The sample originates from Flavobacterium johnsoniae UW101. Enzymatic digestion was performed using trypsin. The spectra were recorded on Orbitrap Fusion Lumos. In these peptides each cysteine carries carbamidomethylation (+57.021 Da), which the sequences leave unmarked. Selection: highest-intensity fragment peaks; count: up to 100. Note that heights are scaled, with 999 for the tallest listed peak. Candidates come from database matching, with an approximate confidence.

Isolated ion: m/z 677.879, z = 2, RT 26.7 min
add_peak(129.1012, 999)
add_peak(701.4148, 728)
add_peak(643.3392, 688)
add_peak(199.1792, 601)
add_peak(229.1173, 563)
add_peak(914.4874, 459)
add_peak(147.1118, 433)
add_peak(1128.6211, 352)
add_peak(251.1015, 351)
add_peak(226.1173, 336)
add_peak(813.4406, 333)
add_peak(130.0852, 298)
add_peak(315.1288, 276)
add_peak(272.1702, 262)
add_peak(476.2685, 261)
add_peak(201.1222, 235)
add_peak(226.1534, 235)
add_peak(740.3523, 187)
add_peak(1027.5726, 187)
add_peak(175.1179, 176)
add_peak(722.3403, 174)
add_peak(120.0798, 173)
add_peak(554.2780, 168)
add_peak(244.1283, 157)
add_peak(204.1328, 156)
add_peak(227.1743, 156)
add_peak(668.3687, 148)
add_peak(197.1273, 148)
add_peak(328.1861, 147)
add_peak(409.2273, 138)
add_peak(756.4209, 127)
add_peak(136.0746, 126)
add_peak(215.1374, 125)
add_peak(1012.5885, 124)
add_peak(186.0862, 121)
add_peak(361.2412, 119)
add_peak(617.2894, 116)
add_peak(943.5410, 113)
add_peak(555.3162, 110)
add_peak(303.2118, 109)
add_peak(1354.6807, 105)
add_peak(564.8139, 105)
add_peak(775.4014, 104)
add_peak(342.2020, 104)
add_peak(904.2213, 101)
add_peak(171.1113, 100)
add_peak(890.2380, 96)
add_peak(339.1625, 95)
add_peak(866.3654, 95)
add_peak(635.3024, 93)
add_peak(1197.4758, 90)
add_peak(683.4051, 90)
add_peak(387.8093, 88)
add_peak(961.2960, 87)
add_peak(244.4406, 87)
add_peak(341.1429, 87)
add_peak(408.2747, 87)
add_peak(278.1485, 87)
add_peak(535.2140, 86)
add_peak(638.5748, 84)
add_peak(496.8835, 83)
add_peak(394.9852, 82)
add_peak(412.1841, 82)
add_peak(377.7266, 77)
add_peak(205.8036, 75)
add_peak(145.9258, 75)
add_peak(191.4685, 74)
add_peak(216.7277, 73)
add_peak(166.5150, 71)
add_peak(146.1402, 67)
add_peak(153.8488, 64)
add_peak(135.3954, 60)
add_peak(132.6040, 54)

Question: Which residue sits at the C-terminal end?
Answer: R (arginine).

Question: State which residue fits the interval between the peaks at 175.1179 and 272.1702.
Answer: A difference of 97.0523 is observed; it matches proline (P), residue mass 97.0528.

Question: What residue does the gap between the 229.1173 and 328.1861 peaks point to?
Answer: The interval measures 99.0688 and matches valine (V), residue mass 99.0684.

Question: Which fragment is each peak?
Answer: 175.1179 -> y1; 201.1222 -> a2; 229.1173 -> b2; 272.1702 -> y2; 328.1861 -> b3; 409.2273 -> y3; 555.3162 -> y10-17(2+); 643.3392 -> y5; 756.4209 -> y6; 813.4406 -> y7; 914.4874 -> y8; 1027.5726 -> y9

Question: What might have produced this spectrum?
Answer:
  IDVLTGIPHHPR [confident, 99%]

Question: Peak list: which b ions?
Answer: b2 and b3.

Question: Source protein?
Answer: beta-N-acetylhexosaminidase (Fjoh_4808, A5FAG5), residues 762 to 773.